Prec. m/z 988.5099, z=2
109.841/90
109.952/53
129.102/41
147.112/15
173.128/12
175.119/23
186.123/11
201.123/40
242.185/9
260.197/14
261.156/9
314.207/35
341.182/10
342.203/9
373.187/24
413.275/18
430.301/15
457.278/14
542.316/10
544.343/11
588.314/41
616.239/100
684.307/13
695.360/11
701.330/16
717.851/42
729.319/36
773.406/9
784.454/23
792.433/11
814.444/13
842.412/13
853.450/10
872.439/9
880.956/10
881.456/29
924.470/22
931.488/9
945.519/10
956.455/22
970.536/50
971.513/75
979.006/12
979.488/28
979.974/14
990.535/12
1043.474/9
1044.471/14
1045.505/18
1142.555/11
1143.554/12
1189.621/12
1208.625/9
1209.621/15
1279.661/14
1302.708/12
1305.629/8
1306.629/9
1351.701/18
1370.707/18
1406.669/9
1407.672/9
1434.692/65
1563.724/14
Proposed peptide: TVIVEPYENM[+15.9949]PAAEVGLK 99%
Modified residues: oxidation on M10 | Formula: C88H142N20O29S | Calculated monoisotopic mass: 1974.9972 Da | Error: +4.1 ppm | Bond coverage: 7 of 17 | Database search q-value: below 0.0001 | Precursor neutral mass: 1975.005 Da
Fragment matches:
109.841/90 <n/a>
109.952/53 <n/a>
129.102/41 <y1-H2O>
147.112/15 <y1>
173.128/12 <a2>
175.119/23 <n/a>
186.123/11 <n/a>
201.123/40 <b2>
242.185/9 <y2-H2O>
260.197/14 <y2>
261.156/9 <n/a>
314.207/35 <b3>
341.182/10 <n/a>
342.203/9 <internal IVE>
373.187/24 <n/a>
413.275/18 <b4>
430.301/15 <n/a>
457.278/14 <n/a>
542.316/10 <b5>
544.343/11 <n/a>
588.314/41 <n/a>
616.239/100 <n/a>
684.307/13 <n/a>
695.360/11 <n/a>
701.330/16 <n/a>
717.851/42 <y13 2+>
729.319/36 <n/a>
773.406/9 <n/a>
784.454/23 <y8>
792.433/11 <n/a>
814.444/13 <n/a>
842.412/13 <n/a>
853.450/10 <n/a>
872.439/9 <n/a>
880.956/10 <n/a>
881.456/29 <n/a>
924.470/22 <n/a>
931.488/9 <n/a>
945.519/10 <n/a>
956.455/22 <n/a>
970.536/50 <n/a>
971.513/75 <n/a>
979.006/12 <n/a>
979.488/28 <n/a>
979.974/14 <n/a>
990.535/12 <n/a>
1043.474/9 <n/a>
1044.471/14 <n/a>
1045.505/18 <n/a>
1142.555/11 <n/a>
1143.554/12 <n/a>
1189.621/12 <n/a>
1208.625/9 <n/a>
1209.621/15 <n/a>
1279.661/14 <n/a>
1302.708/12 <n/a>
1305.629/8 <n/a>
1306.629/9 <n/a>
1351.701/18 <n/a>
1370.707/18 <n/a>
1406.669/9 <n/a>
1407.672/9 <n/a>
1434.692/65 <y13>
1563.724/14 <y14>

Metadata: Pellets and lyophilized supernatants were lysed in SDS/TEAB, reduced with DTT, alkylated with IAA and trypsin-digested on S-Trap columns. 1D nanoLC-MS/MS ran on a 75 cm C18 column with a 140 min gradient on an Orbitrap Exploris 480, top-15 DDA. Digested with trypsin. Which instrument and fragmentation? Orbitrap Exploris 480 and HCD.